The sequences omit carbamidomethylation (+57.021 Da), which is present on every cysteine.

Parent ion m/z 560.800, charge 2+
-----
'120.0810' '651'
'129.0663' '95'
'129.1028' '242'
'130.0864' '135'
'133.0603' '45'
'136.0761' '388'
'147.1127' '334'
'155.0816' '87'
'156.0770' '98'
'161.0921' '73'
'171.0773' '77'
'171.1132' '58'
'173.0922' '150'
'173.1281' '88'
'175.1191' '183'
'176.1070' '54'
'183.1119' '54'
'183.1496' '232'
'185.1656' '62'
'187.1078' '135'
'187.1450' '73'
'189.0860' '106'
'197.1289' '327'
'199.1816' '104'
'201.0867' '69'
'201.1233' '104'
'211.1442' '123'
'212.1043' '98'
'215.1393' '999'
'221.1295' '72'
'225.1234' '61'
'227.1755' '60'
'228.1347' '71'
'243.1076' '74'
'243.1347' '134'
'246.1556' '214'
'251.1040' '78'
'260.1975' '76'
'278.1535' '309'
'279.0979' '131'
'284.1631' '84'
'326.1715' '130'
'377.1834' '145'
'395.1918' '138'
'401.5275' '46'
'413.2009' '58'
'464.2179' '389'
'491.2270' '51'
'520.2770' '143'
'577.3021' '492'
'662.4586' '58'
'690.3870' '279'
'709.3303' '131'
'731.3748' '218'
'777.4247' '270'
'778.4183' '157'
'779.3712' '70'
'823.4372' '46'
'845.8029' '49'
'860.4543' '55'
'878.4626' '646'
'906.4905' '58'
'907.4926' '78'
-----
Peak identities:
147.1127 → y1 +K
278.1535 → y2 +M
464.2179 → y4 +GE
577.3021 → y5 +L
690.3870 → y6 +L
777.4247 → y7 +S
878.4626 → y8 +T
243.1347 → b2 +EI
129.1028 → y1-H2O
130.0864 → y1-NH3
860.4543 → y8-H2O
225.1234 → b2-H2O
326.1715 → b3-H2O
413.2009 → b4-H2O
215.1393 → a2
161.0921 → internal TS-CO
171.0773 → internal TS-H2O
171.1132 → internal LG
173.1281 → internal SL-CO
183.1119 → internal SL-H2O
189.0860 → internal TS
199.1816 → internal LL-CO
201.1233 → internal SL
227.1755 → internal LL
Proposed peptide: EITSLLGEMK - near certain
PTMs: none
Formula: C48H85N11O17S
Explained intensity: 51%
Cleavages seen: 7 of 9
Order taken from the database: E1-I2, G7-E8

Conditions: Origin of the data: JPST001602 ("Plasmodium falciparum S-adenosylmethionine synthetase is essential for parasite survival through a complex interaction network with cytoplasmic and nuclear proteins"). Sample conditions: organism: Plasmodium falciparum; strain: NF54; extract: streptavidin pull-down of biotinylated proteins; method: nanoLC-MS/MS Orbitrap Exploris 480 DDA positive mode. Digestion protease: trypsin. Fragmentation mode: HCD.